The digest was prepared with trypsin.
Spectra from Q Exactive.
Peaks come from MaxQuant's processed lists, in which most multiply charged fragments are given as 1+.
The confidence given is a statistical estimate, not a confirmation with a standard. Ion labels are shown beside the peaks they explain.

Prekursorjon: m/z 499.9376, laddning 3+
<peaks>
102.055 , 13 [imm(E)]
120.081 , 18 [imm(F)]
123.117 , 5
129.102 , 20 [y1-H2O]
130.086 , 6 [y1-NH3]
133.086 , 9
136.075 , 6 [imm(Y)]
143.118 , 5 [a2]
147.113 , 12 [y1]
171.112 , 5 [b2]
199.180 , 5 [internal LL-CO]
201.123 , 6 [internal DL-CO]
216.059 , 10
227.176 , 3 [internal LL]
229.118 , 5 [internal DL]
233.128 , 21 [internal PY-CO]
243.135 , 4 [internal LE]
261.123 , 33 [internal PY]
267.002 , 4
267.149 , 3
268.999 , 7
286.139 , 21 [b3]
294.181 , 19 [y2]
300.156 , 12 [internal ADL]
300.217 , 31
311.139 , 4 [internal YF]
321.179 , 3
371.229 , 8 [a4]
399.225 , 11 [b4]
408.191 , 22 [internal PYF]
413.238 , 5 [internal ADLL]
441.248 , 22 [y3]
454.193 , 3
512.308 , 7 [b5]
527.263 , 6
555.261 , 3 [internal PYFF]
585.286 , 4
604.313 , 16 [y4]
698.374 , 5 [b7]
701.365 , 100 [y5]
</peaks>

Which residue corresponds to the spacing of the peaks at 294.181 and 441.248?
It works out to 147.067, which fits phenylalanine (F) (residue mass 147.068).

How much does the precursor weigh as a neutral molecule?
The calculation (m/z − 1.00728) × 3 returns 1496.791 Da.

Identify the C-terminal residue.
Lysine, written K.

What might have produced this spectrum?
VADLLEGVPYFFK [secure]

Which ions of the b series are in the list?
b2, b3, b4, b5 and b7.

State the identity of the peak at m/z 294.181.
Assignment for m/z 294.181: y2, i.e. the last 2 residues (FK), charge 1+.

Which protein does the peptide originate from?
Titin isoform X1 (ttn.1, A0AC58GHJ4), residues 22851 to 22863.

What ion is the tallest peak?
For m/z 701.365, the assignment is y5: the last 5 residues (PYFFK), charge 1+.